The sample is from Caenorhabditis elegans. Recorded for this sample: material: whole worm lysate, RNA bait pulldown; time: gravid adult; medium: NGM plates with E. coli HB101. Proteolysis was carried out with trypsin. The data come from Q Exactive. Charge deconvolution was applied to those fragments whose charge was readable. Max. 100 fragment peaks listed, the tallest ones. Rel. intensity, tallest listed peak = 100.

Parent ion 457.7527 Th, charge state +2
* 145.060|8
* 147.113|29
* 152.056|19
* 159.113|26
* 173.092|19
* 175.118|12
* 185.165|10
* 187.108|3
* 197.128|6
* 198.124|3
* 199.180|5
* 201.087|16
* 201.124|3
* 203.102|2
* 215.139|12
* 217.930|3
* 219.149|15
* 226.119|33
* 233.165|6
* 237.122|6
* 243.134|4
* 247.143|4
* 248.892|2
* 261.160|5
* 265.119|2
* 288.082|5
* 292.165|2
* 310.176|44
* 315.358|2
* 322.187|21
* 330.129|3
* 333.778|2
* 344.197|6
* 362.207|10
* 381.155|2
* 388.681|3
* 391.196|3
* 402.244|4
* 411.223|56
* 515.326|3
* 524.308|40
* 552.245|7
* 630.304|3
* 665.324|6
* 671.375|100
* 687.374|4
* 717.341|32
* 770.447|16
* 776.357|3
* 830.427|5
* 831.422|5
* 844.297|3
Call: GSVFITYK (99%)
Chemical formula: C44H67N9O12; Calculated monoisotopic mass: 913.4909 Da; Precursor error: -0.1 ppm; Explained intensity: 67%; Cleavages seen: 6 of 7; Source protein: Lupus La protein (ssb-1, O01806); Protein positions: 153-160; Neutral mass: 913.491 Da; Order taken from the database: G1-S2
Peak labels: 671.375 = y5, 411.223 = y3, 310.176 = y2, 524.308 = y4, 226.119 = b3-H2O, 147.113 = y1, 159.113 = int(SV-CO), 770.447 = y6, 219.149 = int(VF-CO), 215.139 = int(IT), 362.207 = int(FIT), 145.060 = b2, 233.165 = int(FI-CO), 237.122 = int(TY-CO), 197.128 = int(IT-H2O), 344.197 = int(FIT-H2O), 261.160 = int(FI), 247.143 = int(VF), 391.196 = b4, 187.108 = int(SV), 265.119 = int(TY), 292.165 = y2-H2O